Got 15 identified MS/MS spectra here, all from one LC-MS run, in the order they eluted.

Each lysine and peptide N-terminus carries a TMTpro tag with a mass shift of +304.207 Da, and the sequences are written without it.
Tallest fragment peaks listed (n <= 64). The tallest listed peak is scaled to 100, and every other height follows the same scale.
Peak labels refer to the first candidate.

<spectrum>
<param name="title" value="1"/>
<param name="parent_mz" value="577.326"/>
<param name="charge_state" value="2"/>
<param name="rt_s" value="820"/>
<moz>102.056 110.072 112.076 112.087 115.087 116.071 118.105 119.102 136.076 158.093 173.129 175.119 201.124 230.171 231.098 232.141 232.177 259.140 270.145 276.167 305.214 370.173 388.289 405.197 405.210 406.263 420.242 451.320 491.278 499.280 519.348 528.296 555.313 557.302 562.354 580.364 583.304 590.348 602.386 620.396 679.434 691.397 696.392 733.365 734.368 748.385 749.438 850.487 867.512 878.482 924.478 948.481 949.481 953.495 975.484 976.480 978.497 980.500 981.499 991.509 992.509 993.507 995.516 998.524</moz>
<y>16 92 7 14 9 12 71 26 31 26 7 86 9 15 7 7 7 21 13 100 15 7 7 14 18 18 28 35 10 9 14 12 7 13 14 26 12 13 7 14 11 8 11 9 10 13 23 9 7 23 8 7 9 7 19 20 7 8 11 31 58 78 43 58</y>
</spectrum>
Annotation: 175.119 (y1 +R), 276.167 (y2 +T), 405.210 (y3 +E), 748.385 (y6 +LTE), 406.263 (b1 +T), 519.348 (b2 +L), 620.396 (b3 +T), 749.438 (b4 +E), 878.482 (b5 +E), 158.093 (y1-NH3), 259.140 (y2-NH3), 602.386 (b3-H2O), 850.487 (a5), 102.056 (imm. E), 112.087 (imm. R-NH3), 305.214 (cleaved tag)
Shortlist:
1) TLTEETR (near certain, 99%)
Mods: only the fixed ones
Bond coverage: 6 of 6
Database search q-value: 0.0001
From protein: ATPase family AAA domain-containing protein 3A (Atad3a, Q925I1)
Species: Mus musculus

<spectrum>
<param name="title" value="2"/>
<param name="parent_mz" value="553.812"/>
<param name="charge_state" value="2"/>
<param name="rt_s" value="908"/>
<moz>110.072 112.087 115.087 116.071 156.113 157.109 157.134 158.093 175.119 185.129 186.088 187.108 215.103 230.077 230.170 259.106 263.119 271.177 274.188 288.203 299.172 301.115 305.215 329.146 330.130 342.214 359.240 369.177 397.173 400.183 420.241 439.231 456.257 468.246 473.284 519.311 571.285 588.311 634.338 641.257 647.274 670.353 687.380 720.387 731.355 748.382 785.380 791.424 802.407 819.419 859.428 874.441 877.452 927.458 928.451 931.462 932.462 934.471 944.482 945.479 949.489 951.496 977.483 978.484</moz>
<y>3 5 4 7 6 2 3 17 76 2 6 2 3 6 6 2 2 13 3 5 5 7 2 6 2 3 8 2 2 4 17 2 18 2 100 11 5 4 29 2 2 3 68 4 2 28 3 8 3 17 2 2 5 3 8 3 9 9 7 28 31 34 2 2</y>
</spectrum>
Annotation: 175.119 (y1 +R), 288.203 (y2 +L), 359.240 (y3 +A), 473.284 (y4 +N), 588.311 (y5 +D), 687.380 (y6 +V), 420.241 (b1 +D), 519.311 (b2 +V), 634.338 (b3 +D), 748.382 (b4 +N), 819.419 (b5 +A), 157.109 (y1-H2O), 158.093 (y1-NH3), 271.177 (y2-NH3), 342.214 (y3-NH3), 456.257 (y4-NH3), 571.285 (y5-NH3), 670.353 (y6-NH3), 731.355 (b4-NH3), 720.387 (a4), 791.424 (a5), 157.134 (int. AL-CO), 185.129 (int. AL), 186.088 (int. NA), 187.108 (int. VD-CO), 215.103 (int. VD), 230.077 (int. DN), 299.172 (int. NAL), 301.115 (int. DNA), 329.146 (int. VDN), 400.183 (int. VDNA), 112.087 (imm. R-NH3), 305.215 (cleaved tag)
Shortlist:
1) DVDNALR (near certain, 99%)
Mods: only the fixed ones
Bond coverage: 6 of 6
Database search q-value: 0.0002
From protein: Talin-1 (Tln1, P26039)
Species: Mus musculus

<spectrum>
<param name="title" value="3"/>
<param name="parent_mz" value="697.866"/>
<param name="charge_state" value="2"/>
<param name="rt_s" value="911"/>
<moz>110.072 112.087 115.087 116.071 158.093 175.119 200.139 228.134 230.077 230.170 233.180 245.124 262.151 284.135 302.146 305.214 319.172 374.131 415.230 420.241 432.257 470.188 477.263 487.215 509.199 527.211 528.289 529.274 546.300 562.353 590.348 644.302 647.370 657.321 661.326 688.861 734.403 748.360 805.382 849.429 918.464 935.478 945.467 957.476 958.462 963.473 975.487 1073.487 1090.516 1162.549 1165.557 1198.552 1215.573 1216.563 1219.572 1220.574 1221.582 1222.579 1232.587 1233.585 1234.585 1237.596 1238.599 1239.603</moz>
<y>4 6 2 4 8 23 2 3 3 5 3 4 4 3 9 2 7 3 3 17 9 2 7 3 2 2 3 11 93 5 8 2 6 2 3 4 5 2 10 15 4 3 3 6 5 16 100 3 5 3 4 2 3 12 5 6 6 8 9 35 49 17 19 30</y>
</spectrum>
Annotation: 175.119 (y1 +R), 262.151 (y2 +S), 319.172 (y3 +G), 432.257 (y4 +I), 546.300 (y5 +N), 661.326 (y6 +D), 748.360 (y7 +S), 805.382 (y8 +G), 918.464 (y9 +L), 975.487 (y10 +G), 420.241 (b1 +D), 477.263 (b2 +G), 590.348 (b3 +L), 647.370 (b4 +G), 734.403 (b5 +S), 849.429 (b6 +D), 963.473 (b7 +N), 158.093 (y1-NH3), 245.124 (y2-NH3), 302.146 (y3-NH3), 415.230 (y4-NH3), 528.289 (y5-H2O), 529.274 (y5-NH3), 644.302 (y6-NH3), 957.476 (y10-H2O), 958.462 (y10-NH3), 945.467 (b7-H2O), 562.353 (a3), 935.478 (a7), 688.861 (precursor-H2O++), 200.139 (int. NI-CO), 228.134 (int. NI), 230.077 (int. DN), 374.131 (int. GSDN), 112.087 (imm. R-NH3), 305.214 (cleaved tag)
Shortlist:
1) DGLGSDNIGSR (near certain, 99%)
Mods: only the fixed ones
Bond coverage: 10 of 10
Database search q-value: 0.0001
From protein: RNA-binding protein 10 (Rbm10, Q99KG3)
Species: Mus musculus

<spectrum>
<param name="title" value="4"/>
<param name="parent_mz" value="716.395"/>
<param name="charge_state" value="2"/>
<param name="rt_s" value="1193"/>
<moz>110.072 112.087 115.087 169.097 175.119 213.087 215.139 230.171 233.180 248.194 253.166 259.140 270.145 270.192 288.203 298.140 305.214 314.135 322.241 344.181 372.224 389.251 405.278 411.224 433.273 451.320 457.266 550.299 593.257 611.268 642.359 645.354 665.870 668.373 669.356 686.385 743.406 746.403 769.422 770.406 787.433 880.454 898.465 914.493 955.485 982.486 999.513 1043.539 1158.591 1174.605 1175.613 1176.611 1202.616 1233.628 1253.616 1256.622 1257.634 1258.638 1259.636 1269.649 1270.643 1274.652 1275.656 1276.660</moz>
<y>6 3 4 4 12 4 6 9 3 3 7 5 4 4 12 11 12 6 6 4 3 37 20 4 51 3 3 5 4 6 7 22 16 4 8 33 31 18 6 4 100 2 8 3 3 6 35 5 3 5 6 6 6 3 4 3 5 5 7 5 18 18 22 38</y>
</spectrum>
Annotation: 389.251 (y3 +LRT), 686.385 (y6 +PAE), 787.433 (y7 +T), 999.513 (y9 +PD), 433.273 (b1 +Q), 645.354 (b3 +PD), 746.403 (b4 +T), 914.493 (b6 +PA), 1043.539 (b7 +E), 259.140 (y2-NH3), 372.224 (y3-NH3), 668.373 (y6-H2O), 669.356 (y6-NH3), 769.422 (y7-H2O), 770.406 (y7-NH3), 982.486 (y9-NH3), 405.278 (a1), 169.097 (int. PA), 213.087 (int. PD), 270.145 (int. TPA), 270.192 (int. LR), 298.140 (int. PAE), 314.135 (int. PDT), 411.224 (int. PAEL), 611.268 (int. PDTPAE), 112.087 (imm. R-NH3), 305.214 (cleaved tag)
Shortlist:
1) QPDTPAELRT (near certain, 99%)
Mods: only the fixed ones
Bond coverage: 5 of 9
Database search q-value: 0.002
From protein: Maleylacetoacetate isomerase (Gstz1, Q9WVL0)
Species: Mus musculus

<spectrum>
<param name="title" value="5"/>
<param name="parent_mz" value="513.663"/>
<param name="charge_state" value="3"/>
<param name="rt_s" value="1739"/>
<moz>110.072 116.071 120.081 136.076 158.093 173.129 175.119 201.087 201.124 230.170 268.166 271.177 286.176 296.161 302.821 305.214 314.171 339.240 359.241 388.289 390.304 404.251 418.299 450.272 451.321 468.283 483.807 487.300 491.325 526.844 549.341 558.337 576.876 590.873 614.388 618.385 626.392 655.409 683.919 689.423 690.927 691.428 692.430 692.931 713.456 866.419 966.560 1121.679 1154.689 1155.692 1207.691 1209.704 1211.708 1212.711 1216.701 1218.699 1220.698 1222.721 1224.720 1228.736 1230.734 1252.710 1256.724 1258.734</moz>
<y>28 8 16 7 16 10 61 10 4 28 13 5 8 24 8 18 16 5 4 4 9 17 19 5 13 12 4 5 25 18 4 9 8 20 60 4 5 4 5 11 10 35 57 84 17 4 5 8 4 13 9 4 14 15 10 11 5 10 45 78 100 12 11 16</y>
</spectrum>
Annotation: 175.119 (y1 +R), 359.241 (y3 +AL), 487.300 (y4 +Q), 558.337 (y5 +A), 1121.679 (y7 +MK), 418.299 (b1 +I), 549.341 (b2 +M), 491.325 (b3++ +K), 526.844 (b4++ +A), 590.873 (b5++ +Q), 626.392 (b6++ +A), 158.093 (y1-NH3), 271.177 (y2-NH3), 390.304 (a1), 305.214 (cleaved tag)
Shortlist:
1) IMKAQALR (near certain, 99%)
Mods: only the fixed ones
Bond coverage: 7 of 7
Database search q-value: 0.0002

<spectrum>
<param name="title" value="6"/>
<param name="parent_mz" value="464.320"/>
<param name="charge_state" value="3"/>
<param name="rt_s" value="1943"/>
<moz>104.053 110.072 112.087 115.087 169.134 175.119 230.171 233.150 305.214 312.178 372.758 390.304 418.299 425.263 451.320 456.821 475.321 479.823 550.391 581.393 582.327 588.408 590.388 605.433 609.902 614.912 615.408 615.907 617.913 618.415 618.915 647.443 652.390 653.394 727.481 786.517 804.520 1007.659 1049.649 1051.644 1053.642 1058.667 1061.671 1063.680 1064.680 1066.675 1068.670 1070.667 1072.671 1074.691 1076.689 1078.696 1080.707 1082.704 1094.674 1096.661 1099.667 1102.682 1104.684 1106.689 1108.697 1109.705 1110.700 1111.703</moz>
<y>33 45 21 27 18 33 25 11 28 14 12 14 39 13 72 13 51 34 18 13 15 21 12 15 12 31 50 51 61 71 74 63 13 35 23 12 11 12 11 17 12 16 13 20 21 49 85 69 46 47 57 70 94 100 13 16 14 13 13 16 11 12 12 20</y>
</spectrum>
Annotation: 451.320 (y1 +K), 550.391 (y2 +V), 647.443 (y3 +P), 418.299 (b1 +L), 475.321 (b2 +G), 588.408 (b3 +L), 372.758 (b4++ +R), 786.517 (y4-NH3), 727.481 (b4-NH3), 390.304 (a1), 112.087 (imm. R-NH3), 305.214 (cleaved tag)
Shortlist:
1) LGLRPVK (near certain, 98%)
Mods: only the fixed ones
Bond coverage: 6 of 6
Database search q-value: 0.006

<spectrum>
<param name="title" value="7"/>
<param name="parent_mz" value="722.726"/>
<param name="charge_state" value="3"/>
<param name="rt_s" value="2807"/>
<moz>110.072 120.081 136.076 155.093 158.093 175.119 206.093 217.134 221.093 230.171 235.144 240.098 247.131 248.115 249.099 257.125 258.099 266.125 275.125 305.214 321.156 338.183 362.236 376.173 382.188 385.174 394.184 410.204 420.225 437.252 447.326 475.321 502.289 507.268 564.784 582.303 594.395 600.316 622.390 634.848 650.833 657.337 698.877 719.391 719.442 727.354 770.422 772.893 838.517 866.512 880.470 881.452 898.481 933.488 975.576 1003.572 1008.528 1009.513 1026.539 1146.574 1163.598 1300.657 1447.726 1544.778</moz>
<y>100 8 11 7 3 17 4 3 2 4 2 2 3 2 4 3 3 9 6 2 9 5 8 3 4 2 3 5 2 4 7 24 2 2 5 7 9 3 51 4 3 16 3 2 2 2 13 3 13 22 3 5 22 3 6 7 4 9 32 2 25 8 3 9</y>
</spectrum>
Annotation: 175.119 (y1 +R), 338.183 (y2 +Y), 437.252 (y3 +V), 600.316 (y4 +Y), 657.337 (y5 +G), 770.422 (y6 +I), 898.481 (y7 +Q), 1026.539 (y8 +Q), 1163.598 (y9 +H), 582.303 (y9++), 1300.657 (y10 +H), 650.833 (y10++), 1447.726 (y11 +F), 1544.778 (y12 +P), 772.893 (y12++), 362.236 (b1 +G), 475.321 (b2 +L), 622.390 (b3 +F), 719.442 (b4 +P), 866.512 (b5 +F), 1003.572 (b6 +H), 502.289 (b6++), 634.848 (b8++ +HQ), 698.877 (b9++ +Q), 158.093 (y1-NH3), 321.156 (y2-NH3), 420.225 (y3-NH3), 881.452 (y7-NH3), 1009.513 (y8-NH3), 1146.574 (y9-NH3), 447.326 (a2), 594.395 (a3), 838.517 (a5), 975.576 (a6), 221.093 (int. GY), 247.131 (int. HH-CO), 257.125 (int. QQ), 266.125 (int. HQ), 275.125 (int. HH), 382.188 (int. PFH), 394.184 (int. HQQ), 507.268 (int. HQQI), 110.072 (imm. H), 120.081 (imm. F), 136.076 (imm. Y), 305.214 (cleaved tag)
Shortlist:
1) GLFPFHHQQIGYVYR (near certain, 99%)
Mods: only the fixed ones
Bond coverage: 14 of 14
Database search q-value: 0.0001
From protein: Histidine-rich glycoprotein (Hrg, Q9ESB3)
Species: Mus musculus

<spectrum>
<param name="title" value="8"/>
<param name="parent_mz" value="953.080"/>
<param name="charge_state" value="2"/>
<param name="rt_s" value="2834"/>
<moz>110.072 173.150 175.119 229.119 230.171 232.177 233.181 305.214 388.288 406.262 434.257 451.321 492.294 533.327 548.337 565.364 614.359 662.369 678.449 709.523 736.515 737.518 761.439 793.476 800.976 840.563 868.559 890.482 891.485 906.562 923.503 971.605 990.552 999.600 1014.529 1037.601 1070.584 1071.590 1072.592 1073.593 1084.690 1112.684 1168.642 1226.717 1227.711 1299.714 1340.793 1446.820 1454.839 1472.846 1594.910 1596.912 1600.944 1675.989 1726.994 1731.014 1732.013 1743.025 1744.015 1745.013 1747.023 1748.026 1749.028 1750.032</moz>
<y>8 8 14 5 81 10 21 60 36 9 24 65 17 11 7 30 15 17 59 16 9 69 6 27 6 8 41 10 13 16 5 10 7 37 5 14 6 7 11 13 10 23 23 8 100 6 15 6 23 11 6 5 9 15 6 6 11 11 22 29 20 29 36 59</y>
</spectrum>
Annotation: 451.321 (y1 +K), 565.364 (y2 +N), 678.449 (y3 +L), 793.476 (y4 +D), 906.562 (y5 +L), 1037.601 (y6 +M), 1168.642 (y7 +M), 737.518 (b1 +K), 868.559 (b2 +M), 999.600 (b3 +M), 1112.684 (b4 +L), 1227.711 (b5 +D), 614.359 (b5++), 1340.793 (b6 +L), 1454.839 (b7 +N), 548.337 (y2-NH3), 709.523 (a1), 840.563 (a2), 971.605 (a3), 1084.690 (a4), 229.119 (int. LD), 305.214 (cleaved tag)
Shortlist:
1) KMMLDLNK (near certain, 99%)
Mods: only the fixed ones
Bond coverage: 7 of 7
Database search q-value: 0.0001
From protein: Trifunctional enzyme subunit beta, mitochondrial (Hadhb, Q99JY0)
Species: Mus musculus

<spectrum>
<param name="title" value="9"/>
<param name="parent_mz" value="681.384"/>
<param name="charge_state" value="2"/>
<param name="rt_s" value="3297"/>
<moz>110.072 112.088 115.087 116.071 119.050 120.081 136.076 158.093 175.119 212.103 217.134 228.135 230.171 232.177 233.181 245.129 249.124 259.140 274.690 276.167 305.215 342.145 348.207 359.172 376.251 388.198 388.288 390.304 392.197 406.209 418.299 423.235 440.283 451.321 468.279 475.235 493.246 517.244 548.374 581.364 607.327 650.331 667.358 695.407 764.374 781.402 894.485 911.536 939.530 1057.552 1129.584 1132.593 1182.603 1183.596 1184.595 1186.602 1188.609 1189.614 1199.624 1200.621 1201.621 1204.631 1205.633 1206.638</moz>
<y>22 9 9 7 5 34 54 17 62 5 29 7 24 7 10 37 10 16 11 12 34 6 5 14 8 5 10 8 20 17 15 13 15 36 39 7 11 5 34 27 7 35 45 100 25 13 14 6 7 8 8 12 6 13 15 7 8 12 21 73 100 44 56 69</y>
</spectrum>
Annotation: 175.119 (y1 +R), 276.167 (y2 +T), 423.235 (y3 +F), 667.358 (y5 +PF), 781.402 (y6 +N), 894.485 (y7 +L), 468.279 (b1 +Y), 581.364 (b2 +L), 695.407 (b3 +N), 939.530 (b5 +PF), 158.093 (y1-NH3), 259.140 (y2-NH3), 406.209 (y3-NH3), 650.331 (y5-NH3), 764.374 (y6-NH3), 440.283 (a1), 911.536 (a5), 359.172 (int. NPF), 392.197 (int. PFF), 493.246 (int. PFFT), 112.088 (imm. R-NH3), 120.081 (imm. F), 136.076 (imm. Y), 305.215 (cleaved tag)
Shortlist:
1) YLNPFFTR (near certain, 99%)
Mods: only the fixed ones
Bond coverage: 6 of 7
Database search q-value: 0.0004
From protein: Sodium/hydrogen exchanger 8 (Slc9a8, Q8R4D1)
Species: Mus musculus

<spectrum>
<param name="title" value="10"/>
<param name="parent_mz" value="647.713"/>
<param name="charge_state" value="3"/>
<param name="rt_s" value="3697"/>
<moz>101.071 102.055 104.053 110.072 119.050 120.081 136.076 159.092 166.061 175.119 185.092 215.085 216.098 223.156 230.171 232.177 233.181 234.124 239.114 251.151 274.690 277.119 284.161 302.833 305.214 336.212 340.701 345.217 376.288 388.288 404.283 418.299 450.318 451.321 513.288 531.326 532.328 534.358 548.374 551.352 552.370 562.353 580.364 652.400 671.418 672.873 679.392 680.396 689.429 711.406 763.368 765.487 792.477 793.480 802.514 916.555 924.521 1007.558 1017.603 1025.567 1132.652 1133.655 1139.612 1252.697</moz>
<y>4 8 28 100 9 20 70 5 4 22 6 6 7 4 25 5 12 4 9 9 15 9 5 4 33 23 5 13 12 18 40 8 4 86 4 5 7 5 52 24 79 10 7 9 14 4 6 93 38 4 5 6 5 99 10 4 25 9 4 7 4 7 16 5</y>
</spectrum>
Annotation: 451.321 (y1 +K), 552.370 (y2 +T), 689.429 (y3 +H), 345.217 (y3++), 802.514 (y4 +L), 916.555 (y5 +N), 1017.603 (y6 +T), 513.288 (y10+++), 404.283 (b1 +V), 551.352 (b2 +F), 680.396 (b3 +E), 793.480 (b4 +L), 924.521 (b5 +M), 1025.567 (b6 +T), 1139.612 (b7 +N), 1252.697 (b8 +L), 534.358 (y2-H2O), 671.418 (y3-H2O), 336.212 (y3-H2O++), 1007.558 (b6-H2O), 376.288 (a1), 652.400 (a3), 765.487 (a4), 216.098 (int. TN), 223.156 (int. LH-CO), 239.114 (int. HT), 251.151 (int. LH), 277.119 (int. FE), 102.055 (imm. E), 104.053 (imm. M), 110.072 (imm. H), 120.081 (imm. F), 305.214 (cleaved tag)
Shortlist:
1) VFELMTNLHTK (near certain, 99%)
Mods: only the fixed ones
Bond coverage: 10 of 10
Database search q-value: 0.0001
From protein: Proteasome activator complex subunit 1 (Psme1, P97371)
Species: Mus musculus

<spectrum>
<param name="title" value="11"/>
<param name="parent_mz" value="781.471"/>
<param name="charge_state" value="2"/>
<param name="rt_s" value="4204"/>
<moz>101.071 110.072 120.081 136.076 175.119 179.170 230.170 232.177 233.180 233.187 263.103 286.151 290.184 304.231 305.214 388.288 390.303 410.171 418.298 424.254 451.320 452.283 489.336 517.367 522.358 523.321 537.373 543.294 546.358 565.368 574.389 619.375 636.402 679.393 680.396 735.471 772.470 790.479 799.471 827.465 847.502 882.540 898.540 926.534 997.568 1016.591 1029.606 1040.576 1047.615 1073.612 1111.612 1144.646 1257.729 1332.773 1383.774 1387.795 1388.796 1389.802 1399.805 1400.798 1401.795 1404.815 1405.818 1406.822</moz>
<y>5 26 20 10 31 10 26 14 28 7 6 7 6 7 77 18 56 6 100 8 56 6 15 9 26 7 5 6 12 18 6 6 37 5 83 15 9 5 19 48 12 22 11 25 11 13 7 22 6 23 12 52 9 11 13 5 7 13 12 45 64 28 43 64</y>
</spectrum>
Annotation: 451.320 (y1 +K), 522.358 (y2 +A), 636.402 (y3 +N), 735.471 (y4 +V), 882.540 (y5 +F), 997.568 (y6 +D), 1144.646 (y7 +F), 418.298 (b1 +L), 565.368 (b2 +F), 680.396 (b3 +D), 827.465 (b4 +F), 926.534 (b5 +V), 1040.576 (b6 +N), 1111.612 (b7 +A), 619.375 (y3-NH3), 390.303 (a1), 537.373 (a2), 799.471 (a4), 898.540 (a5), 772.470 (precursor-H2O++), 263.103 (int. FD), 410.171 (int. FDF), 120.081 (imm. F), 305.214 (cleaved tag)
Shortlist:
1) LFDFVNAK (very likely, 90%)
Mods: only the fixed ones
Bond coverage: 7 of 7
Looks chimeric with: IAGPFGLSLVQR [z=2] - 175.119 (y1), 489.336 (b2), 546.358 (b3), 790.479 (b5), 847.502 (b6), 1016.591 (y9), 1047.615 (b8), 1073.612 (y10)

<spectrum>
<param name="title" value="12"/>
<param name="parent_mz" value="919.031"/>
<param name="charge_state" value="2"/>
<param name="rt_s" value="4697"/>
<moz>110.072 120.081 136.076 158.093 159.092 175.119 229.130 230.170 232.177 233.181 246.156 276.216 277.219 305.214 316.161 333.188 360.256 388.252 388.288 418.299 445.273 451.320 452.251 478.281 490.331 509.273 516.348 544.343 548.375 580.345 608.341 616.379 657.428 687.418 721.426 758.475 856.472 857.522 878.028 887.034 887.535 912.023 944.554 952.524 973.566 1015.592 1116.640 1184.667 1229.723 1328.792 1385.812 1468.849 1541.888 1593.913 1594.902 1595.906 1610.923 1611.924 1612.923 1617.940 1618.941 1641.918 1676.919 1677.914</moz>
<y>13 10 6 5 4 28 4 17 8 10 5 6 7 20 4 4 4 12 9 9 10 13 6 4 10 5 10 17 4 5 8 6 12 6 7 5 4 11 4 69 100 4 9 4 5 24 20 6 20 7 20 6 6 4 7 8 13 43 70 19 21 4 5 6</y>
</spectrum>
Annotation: 175.119 (y1 +R), 246.156 (y2 +A), 333.188 (y3 +S), 616.379 (y6 +GLL), 687.418 (y7 +A), 857.522 (y9 +GL), 944.554 (y10 +S), 1015.592 (y11 +A), 1116.640 (y12 +T), 1229.723 (y13 +I), 1328.792 (y14 +V), 1385.812 (y15 +G), 452.251 (b1 +M[Oxidation]), 509.273 (b2 +G), 608.341 (b3 +V), 721.426 (b4 +I), 158.093 (y1-NH3), 229.130 (y2-NH3), 316.161 (y3-NH3), 445.273 (b2-CH4SO), 544.343 (b3-CH4SO), 657.428 (b4-CH4SO), 758.475 (b5-CH4SO), 973.566 (b8-CH4SO), 580.345 (a3), 887.034 (precursor-CH4SO++), 305.214 (cleaved tag), 887.535 (precursor-CH4SO++ M+1)
Shortlist:
1) M[Oxidation]GVITASGLAGLLSAR (near certain, 99%)
Mods: oxidation on M1
Bond coverage: 12 of 15
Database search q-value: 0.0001
From protein: MICOS complex subunit Mic27 (Apool, Q78IK4)
Species: Mus musculus

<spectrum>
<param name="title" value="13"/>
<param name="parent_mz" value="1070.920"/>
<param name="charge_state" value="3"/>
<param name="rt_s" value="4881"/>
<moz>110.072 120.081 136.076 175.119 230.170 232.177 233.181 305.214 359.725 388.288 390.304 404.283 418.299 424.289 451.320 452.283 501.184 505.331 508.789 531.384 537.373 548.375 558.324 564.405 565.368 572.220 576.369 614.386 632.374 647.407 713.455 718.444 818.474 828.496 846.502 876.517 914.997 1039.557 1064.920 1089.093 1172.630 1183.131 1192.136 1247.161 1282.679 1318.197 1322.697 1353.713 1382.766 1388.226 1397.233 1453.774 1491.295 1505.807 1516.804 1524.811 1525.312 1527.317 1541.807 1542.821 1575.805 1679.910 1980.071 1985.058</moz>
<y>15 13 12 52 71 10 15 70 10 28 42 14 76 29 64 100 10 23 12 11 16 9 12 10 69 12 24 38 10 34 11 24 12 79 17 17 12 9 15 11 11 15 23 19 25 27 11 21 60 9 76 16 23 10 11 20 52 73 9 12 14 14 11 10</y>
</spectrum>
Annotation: 175.119 (y1 +R), 632.374 (y6), 828.496 (y8 +PV), 1172.630 (y12), 1382.766 (y14 +PL), 1039.557 (y20++), 1089.093 (y21++ +V), 1183.131 (y23++ +ST), 1247.161 (y24++ +Q), 1282.679 (y25++ +A), 1318.197 (y26++ +A), 1353.713 (y27++ +A), 1397.233 (y28++ +S), 418.299 (b1 +L), 505.331 (b2 +S), 576.369 (b3 +A), 647.407 (b4 +A), 718.444 (b5 +A), 846.502 (b6 +Q), 914.997 (b15++), 1192.136 (b21++), 1679.910 (y17-NH3), 1388.226 (y28-H2O++), 1453.774 (b27-NH3++), 390.304 (a1), 548.375 (a3), 1064.920 (precursor-H2O+++), 120.081 (imm. F), 136.076 (imm. Y), 305.214 (cleaved tag)
Shortlist:
1) LSAAAQSTVYAFSARPLTGGEPVSLGSLR (very likely, 90%)
Mods: only the fixed ones
Bond coverage: 13 of 28
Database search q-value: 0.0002
From protein: Glutathione peroxidase 1 (Gpx1, P11352)
Species: Mus musculus

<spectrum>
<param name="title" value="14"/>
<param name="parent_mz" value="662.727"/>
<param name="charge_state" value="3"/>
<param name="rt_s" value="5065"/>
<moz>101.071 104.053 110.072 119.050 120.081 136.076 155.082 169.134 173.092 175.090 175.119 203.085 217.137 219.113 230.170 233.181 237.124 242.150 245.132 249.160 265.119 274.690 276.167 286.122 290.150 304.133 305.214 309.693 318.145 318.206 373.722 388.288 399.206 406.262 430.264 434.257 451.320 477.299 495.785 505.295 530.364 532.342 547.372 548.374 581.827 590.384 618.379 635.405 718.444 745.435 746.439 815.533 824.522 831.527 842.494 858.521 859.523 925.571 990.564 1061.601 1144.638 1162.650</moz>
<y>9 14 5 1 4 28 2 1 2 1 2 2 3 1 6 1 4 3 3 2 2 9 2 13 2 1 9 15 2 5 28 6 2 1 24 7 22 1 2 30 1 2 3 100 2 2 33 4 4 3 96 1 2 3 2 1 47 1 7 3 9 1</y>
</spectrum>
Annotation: 451.320 (y1 +K), 548.374 (y2 +P), 274.690 (y2++), 824.522 (y4 +YL), 925.571 (y5 +T), 434.257 (b1 +E), 505.295 (b2 +A), 618.379 (b3 +L), 746.439 (b4 +Q), 859.523 (b5 +L), 990.564 (b6 +M), 1061.601 (b7 +A), 1162.650 (b8 +T), 530.364 (y2-H2O), 842.494 (b5-NH3), 1144.638 (b8-H2O), 406.262 (a1), 477.299 (a2), 590.384 (a3), 718.444 (a4), 831.527 (a5), 155.082 (int. AT-H2O), 173.092 (int. AT), 175.090 (int. MA-CO), 203.085 (int. MA), 217.137 (int. LM-CO), 237.124 (int. TY-CO), 242.150 (int. LQ), 245.132 (int. LM), 265.119 (int. TY), 286.122 (int. MAT-H2O), 304.133 (int. MAT), 101.071 (imm. Q), 104.053 (imm. M), 136.076 (imm. Y), 305.214 (cleaved tag)
Shortlist:
1) EALQLMATYLPK (near certain, 99%)
Mods: only the fixed ones
Bond coverage: 10 of 11
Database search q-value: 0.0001
From protein: 26S proteasome non-ATPase regulatory subunit 1 (Psmd1, Q3TXS7)
Species: Mus musculus

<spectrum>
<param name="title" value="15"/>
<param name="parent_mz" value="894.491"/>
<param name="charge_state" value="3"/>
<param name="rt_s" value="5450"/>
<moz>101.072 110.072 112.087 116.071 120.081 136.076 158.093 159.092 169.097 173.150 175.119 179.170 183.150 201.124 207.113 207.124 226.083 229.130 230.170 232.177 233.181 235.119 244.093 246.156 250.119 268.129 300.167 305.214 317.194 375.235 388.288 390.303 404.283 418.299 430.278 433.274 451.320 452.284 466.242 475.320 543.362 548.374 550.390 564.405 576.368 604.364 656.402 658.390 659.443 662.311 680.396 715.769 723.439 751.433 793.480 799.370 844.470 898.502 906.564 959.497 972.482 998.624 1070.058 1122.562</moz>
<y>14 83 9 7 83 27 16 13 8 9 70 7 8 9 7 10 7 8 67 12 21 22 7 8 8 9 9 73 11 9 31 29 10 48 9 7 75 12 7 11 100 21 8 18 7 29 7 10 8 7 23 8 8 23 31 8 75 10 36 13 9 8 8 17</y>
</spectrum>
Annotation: 175.119 (y1 +R), 246.156 (y2 +A), 317.194 (y3 +A), 430.278 (y4 +L), 543.362 (y5 +L), 658.390 (y6 +D), 844.470 (y7 +W), 959.497 (y8 +D), 1122.562 (y9 +Y), 418.299 (b1 +L), 475.320 (b2 +G), 604.364 (b3 +E), 751.433 (b4 +F), 898.502 (b5 +F), 1070.058 (b12++), 158.093 (y1-NH3), 229.130 (y2-NH3), 300.167 (y3-NH3), 390.303 (a1), 576.368 (a3), 723.439 (a4), 101.072 (imm. Q), 112.087 (imm. R-NH3), 120.081 (imm. F), 136.076 (imm. Y), 159.092 (imm. W), 305.214 (cleaved tag)
Shortlist:
1) LGEFFQTKYDWDLLAAR (near certain, 99%)
Mods: only the fixed ones
Bond coverage: 14 of 16
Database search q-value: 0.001
From protein: 116 kDa U5 small nuclear ribonucleoprotein component (Eftud2, O08810)
Species: Mus musculus

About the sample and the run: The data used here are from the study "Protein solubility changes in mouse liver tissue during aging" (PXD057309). The sample was prepared from Mus musculus. The sample: run type: fraction series; material: liver; fraction: 15. Proteins were digested with trypsin. Recorded with HCD fragmentation (instrument: Orbitrap Exploris 480).